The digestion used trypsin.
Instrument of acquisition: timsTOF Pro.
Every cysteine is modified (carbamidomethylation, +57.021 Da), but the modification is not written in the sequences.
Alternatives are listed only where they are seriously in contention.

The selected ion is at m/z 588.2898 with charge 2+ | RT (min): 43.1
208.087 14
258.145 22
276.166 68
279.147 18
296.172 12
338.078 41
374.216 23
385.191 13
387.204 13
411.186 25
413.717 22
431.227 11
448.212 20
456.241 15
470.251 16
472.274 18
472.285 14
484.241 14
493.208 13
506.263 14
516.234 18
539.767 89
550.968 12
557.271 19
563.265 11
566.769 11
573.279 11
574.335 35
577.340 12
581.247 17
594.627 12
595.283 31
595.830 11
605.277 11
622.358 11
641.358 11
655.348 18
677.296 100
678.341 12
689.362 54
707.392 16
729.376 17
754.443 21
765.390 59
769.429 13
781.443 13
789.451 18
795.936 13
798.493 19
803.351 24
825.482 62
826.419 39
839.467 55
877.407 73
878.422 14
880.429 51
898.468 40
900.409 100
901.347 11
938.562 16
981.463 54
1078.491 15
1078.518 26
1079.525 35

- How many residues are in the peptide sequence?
  11 amino acid residues.

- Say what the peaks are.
  y2: 276.17
b4: 411.19
y4: 448.21
PTDGL internal: 484.24
y10²⁺: 539.77
y5: 595.28
y7: 765.39
b9: 900.41
y9: 981.46
y10: 1078.52

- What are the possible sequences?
  PPTDGLFGDTR
How sure: 0.99

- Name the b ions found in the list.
  b4 and b9.